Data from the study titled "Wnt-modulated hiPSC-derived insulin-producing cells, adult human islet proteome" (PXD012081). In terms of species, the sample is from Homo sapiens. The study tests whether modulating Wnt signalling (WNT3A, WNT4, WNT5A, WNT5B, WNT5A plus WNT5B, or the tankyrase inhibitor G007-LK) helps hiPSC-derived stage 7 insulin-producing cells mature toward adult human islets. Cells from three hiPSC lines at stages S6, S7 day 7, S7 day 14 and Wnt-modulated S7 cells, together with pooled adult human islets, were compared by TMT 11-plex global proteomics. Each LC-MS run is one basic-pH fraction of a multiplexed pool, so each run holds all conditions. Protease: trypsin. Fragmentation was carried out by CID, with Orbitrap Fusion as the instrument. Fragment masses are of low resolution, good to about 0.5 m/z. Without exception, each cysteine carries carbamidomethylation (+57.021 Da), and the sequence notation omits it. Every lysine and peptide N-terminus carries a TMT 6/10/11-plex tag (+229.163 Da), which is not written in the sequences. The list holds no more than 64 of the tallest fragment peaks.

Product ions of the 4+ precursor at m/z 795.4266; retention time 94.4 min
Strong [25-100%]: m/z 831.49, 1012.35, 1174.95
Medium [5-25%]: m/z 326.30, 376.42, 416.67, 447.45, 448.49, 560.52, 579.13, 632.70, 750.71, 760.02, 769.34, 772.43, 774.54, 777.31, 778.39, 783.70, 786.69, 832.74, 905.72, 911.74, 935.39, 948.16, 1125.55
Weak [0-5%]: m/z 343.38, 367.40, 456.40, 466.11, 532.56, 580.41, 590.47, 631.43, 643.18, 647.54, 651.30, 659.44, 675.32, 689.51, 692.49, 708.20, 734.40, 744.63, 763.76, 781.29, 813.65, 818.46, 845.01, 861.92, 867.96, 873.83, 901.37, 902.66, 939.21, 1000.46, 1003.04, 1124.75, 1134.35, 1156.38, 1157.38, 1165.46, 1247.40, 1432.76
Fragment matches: 376.42 -> y1 | 416.67 -> y6++ | 447.45 -> y2 | 448.49 -> y2 iso1 | 579.13 -> y9++ | 647.54 -> y4 | 659.44 -> b4 | 813.65 -> y6-H2O | 831.49 -> y6 | 948.16 -> b12++ | 1012.35 -> b13++ | 1174.95 -> b16++
Peptide: SNEVFQESEEEKQPEVPSSLAK
Confidence: 0.90
Modifications: only the fixed ones; Elemental formula: C130[13C]12H227N30[15N]3O48; Monoisotopic mass: 3177.6650 Da; Error: +3.9 ppm; Matched intensity: 54%; Bonds covered: 7 of 21; Protein's organism: Homo sapiens